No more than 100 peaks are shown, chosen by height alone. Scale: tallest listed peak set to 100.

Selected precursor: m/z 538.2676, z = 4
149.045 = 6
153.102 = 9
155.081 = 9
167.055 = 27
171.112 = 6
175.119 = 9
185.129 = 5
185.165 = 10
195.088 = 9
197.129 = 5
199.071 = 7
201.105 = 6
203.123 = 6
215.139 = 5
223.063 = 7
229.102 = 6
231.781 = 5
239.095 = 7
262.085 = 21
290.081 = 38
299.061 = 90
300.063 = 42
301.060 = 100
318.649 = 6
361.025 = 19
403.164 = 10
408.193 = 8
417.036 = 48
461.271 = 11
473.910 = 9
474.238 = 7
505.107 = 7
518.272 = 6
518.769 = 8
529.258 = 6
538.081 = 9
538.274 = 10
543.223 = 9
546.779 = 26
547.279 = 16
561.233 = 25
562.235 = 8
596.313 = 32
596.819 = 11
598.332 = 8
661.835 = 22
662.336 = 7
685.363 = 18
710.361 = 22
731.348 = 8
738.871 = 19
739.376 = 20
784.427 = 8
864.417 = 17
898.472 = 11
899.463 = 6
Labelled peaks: y4 (461.271), y5 (598.332), y6 (685.363), y7 (784.427), y8 (898.472), y9 2+ (518.272), y10 2+ (546.779), y11 2+ (596.313), y12 2+ (661.835), y13 2+ (710.361), y13 3+ (473.910), y14 2+ (738.871), b2 (290.081), b3 (403.164), b5 (561.233), b5-H2O (543.223), a2 (262.085), y9 2+ M+1 (518.769), y10 2+ M+1 (547.279), b5 M+1 (562.235), y11 2+ M+1 (596.819), y12 2+ M+1 (662.336), y14 2+ M+1 (739.376)
Suggested sequence: C(+57.02)ELTGIGPMVGHNVSHSNIK [confident, 99%]
Modifications: carbamidomethylation on C1; Monoisotopic mass: 2149.0408 Da; Cleavages seen: 14 of 19; Measured neutral mass: 2149.041 Da; Order taken from the database: C1-E2, T4-G5, S17-K20

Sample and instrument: The origin of the sample is Caulobacter vibrioides. Recorded for this sample: strain: NA1000 derivative; material: cells; extract: anti-FLAG co-immunoprecipitation after formaldehyde crosslinking. The protein sample was treated with trypsin for digestion. Instrument and fragmentation method: Q Exactive Plus, HCD.